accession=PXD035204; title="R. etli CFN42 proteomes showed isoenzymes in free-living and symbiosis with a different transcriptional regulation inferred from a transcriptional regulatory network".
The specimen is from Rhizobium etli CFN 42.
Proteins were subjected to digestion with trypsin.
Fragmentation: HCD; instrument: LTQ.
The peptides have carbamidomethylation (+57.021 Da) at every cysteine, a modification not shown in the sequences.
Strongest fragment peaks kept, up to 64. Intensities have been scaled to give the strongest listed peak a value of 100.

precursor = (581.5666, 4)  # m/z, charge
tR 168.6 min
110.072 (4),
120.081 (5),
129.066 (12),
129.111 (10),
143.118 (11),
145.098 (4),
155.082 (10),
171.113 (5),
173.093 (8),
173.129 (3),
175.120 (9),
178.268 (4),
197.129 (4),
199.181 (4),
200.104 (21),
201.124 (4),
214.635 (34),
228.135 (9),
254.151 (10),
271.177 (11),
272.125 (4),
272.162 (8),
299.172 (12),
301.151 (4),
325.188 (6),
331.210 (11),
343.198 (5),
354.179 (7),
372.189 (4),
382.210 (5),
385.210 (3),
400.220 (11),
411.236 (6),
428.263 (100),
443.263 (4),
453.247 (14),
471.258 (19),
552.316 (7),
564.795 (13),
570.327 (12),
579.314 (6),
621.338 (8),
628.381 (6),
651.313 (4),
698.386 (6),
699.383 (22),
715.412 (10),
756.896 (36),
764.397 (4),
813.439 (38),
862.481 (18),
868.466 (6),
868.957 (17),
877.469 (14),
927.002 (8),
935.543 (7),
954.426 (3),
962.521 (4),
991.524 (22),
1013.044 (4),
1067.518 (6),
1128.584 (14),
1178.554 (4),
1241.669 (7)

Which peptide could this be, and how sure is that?
GAAVTAVQIDGVLHEFSSIPGVR - confident, 99%

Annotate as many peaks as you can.
y4 = 428.26, y15++ = 813.44, y14++ = 756.90, y4++ = 214.64, y9 = 991.52, y13++ = 699.38, b3 = 200.10, b6 = 471.26, y8 = 862.48, y16-NH3++ = 868.96, b6-H2O = 453.25, y10 = 1128.58, y16++ = 877.47, y10++ = 564.80, b4 = 299.17, b7 = 570.33, b2 = 129.07, int AV-CO = 143.12, b5 = 400.22, y3 = 331.21, y5++ = 271.18, y7 = 715.41, int PGV = 254.15, int PG = 155.08, y1 = 175.12, int VQ = 228.14, y11++ = 621.34, int TA = 173.09, int AVT = 272.16, y17++ = 927.00, y11 = 1241.67, b7-H2O = 552.32, y4-NH3 = 411.24, b8 = 698.39, y16-H2O++ = 868.47, y6 = 628.38, int AV = 171.11, b5-H2O = 382.21, int AAVT = 343.20, Imm-F = 120.08, int VT = 201.12, Imm-H = 110.07, a6 = 443.26, int TA-CO = 145.10, int DGV = 272.13, y19++ = 1013.04, y18++ = 962.52, int VT-CO = 173.13, int IDGV = 385.21

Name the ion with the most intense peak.
The peak at m/z 428.263 is y4: the last 4 residues (PGVR), charge 1+.